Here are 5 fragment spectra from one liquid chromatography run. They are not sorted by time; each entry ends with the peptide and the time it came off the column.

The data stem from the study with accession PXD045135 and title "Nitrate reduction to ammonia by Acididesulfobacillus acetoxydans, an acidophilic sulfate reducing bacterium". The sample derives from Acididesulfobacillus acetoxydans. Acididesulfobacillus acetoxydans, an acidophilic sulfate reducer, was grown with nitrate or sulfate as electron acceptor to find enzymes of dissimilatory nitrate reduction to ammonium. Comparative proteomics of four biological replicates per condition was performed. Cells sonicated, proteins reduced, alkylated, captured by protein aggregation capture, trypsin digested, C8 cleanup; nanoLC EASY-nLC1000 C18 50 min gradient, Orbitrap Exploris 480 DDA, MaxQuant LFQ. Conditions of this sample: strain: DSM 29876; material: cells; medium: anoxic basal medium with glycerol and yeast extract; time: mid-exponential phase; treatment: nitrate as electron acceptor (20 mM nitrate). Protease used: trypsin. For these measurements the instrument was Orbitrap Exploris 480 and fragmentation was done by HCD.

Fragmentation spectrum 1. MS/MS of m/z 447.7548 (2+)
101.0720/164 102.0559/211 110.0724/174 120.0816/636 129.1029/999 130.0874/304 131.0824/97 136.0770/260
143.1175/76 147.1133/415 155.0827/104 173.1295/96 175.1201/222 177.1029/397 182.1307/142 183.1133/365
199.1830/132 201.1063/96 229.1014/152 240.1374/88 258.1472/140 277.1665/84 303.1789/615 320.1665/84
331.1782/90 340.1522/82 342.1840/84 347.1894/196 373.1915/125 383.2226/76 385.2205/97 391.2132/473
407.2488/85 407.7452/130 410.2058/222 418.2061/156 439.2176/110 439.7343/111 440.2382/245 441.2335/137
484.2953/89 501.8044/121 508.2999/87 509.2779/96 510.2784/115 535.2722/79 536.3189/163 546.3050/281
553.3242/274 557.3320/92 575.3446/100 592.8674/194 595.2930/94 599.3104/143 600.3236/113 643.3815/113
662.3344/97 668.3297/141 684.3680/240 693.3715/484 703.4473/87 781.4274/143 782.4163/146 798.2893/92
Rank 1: LPMIHGAR (almost certain, 99%)
Identified fragments:
- y1+, 175.1201
- y3+, 303.1789
- y4+, 440.2382
- y5+, 553.3242
- y5++, 277.1665
- y6+, 684.3680
- y7+, 781.4274
- y7++, 391.2132
- b3+, 342.1840
- int. MIHG, 439.2176
- Imm-H, 110.0724
Recorded at 10.6 min

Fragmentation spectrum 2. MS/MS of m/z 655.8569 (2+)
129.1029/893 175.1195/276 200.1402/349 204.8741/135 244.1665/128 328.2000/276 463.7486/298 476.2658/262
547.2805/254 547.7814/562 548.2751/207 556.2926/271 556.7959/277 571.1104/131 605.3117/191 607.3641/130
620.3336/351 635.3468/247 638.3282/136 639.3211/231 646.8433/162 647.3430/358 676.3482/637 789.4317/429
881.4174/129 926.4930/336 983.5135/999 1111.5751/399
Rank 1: AKQGHLAEVMAR (almost certain, 99%)
Identified fragments:
- y1+, 175.1195
- y4+, 476.2658
- y5+, 605.3117
- y6+, 676.3482
- y7+, 789.4317
- y8+, 926.4930
- y8++, 463.7486
- y9+, 983.5135
- y10+, 1111.5751
- y10++, 556.2926
- y11++, 620.3336
- b2+, 200.1402
- b3+, 328.2000
- y10-H2O++, 547.2805
- y10-NH3++, 547.7814
- prec-H2O++, 646.8433
- prec-NH3++, 647.3430
- y10++ isotope, 556.7959
Recorded at 9.0 min

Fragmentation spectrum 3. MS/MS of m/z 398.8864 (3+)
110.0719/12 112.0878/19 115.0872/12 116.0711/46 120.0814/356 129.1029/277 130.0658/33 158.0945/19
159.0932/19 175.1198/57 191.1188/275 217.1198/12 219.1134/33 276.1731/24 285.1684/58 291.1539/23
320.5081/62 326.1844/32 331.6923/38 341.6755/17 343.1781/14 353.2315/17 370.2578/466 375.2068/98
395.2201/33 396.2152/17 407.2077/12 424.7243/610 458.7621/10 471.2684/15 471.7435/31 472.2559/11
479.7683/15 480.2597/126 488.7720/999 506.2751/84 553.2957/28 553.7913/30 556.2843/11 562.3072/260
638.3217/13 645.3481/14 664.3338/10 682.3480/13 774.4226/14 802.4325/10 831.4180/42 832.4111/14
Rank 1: AFKGERPSFR (almost certain, 99%)
Identified fragments:
- y1+, 175.1198
- y4+, 506.2751
- y5++, 331.6923
- y6++, 396.2152
- y7++, 424.7243
- y8++, 488.7720
- y8+++, 326.1844
- y9++, 562.3072
- y9+++, 375.2068
- b2+, 219.1134
- y1-NH3+, 158.0945
- y5-NH3+, 645.3481
- y7-NH3+, 831.4180
- y8-H2O++, 479.7683
- y8-NH3++, 480.2597
- y9-NH3++, 553.7913
- a2+, 191.1188
- int. FK, 276.1731
- int. KGER, 471.2684
- Imm-R-NH3, 112.0878
- Imm-F, 120.0814
Recorded at 9.4 min

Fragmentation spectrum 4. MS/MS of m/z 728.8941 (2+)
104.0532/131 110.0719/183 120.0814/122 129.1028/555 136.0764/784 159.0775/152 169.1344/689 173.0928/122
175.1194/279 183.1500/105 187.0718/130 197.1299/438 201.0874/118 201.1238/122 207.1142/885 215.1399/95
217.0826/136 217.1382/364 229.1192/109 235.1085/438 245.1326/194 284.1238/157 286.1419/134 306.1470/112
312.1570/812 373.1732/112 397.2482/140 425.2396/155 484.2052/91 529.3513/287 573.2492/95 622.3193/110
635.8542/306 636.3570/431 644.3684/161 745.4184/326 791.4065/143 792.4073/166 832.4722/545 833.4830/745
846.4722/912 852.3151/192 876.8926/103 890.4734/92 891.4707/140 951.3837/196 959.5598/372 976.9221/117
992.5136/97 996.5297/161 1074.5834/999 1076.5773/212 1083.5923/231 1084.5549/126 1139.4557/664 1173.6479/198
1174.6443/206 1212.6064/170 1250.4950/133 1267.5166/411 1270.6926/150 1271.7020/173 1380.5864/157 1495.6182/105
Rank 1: GEPVDITTDGLLAR (almost certain, 99%)
Identified fragments:
- y1+, 175.1194
- y5+, 529.3513
- y6+, 644.3684
- y7+, 745.4184
- y8+, 846.4722
- y9+, 959.5598
- y10+, 1074.5834
- y11+, 1173.6479
- y12+, 1270.6926
- y12++, 635.8542
- b2+, 187.0718
- b3+, 284.1238
- a2+, 159.0775
- int. DGL, 286.1419
- int. PVD, 312.1570
- int. PVDI, 425.2396
- y12++ isotope, 636.3570
- y11+ isotope, 1174.6443
- y12+ isotope, 1271.7020
Recorded at 27.5 min

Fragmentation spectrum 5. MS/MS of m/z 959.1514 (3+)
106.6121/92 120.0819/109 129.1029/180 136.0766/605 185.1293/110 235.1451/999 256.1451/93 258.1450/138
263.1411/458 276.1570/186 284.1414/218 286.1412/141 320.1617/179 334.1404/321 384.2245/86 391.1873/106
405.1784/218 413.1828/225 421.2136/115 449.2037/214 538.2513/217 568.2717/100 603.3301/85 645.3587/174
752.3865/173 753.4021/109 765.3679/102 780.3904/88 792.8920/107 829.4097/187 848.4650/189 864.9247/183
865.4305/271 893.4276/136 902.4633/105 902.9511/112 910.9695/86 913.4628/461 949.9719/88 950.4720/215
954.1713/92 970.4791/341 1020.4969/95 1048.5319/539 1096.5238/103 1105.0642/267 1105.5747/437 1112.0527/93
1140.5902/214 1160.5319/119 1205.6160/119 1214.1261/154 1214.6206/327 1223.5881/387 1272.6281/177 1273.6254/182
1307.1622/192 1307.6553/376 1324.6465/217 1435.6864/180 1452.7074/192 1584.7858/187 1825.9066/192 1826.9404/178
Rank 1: YVGEFALGVNPYIQTPMKDTLFDEK (almost certain, 99%)
Identified fragments:
- y2+, 276.1570
- y3+, 391.1873
- y4+, 538.2513
- y6+, 752.3865
- y10+, 1223.5881
- y11+, 1324.6465
- y12+, 1452.7074
- y14++, 864.9247
- y15+, 1825.9066
- y15++, 913.4628
- y16++, 970.4791
- y18++, 1048.5319
- y19++, 1105.0642
- y20++, 1140.5902
- y21++, 1214.1261
- y23++, 1307.1622
- b2+, 263.1411
- b3+, 320.1617
- b4+, 449.2037
- b7+, 780.3904
- y1-H2O+, 129.1029
- y2-H2O+, 258.1450
- y12-NH3+, 1435.6864
- y21-NH3++, 1205.6160
- a2+, 235.1451
- int. AL, 185.1293
- int. VGE, 286.1412
- int. GEF, 334.1404
- int. LGVN, 384.2245
- int. GEFA, 405.1784
- Imm-F, 120.0819
- Imm-Y, 136.0766
- y14++ isotope, 865.4305
- y19++ isotope, 1105.5747
- y21++ isotope, 1214.6206
- y23++ isotope, 1307.6553
Recorded at 38.9 min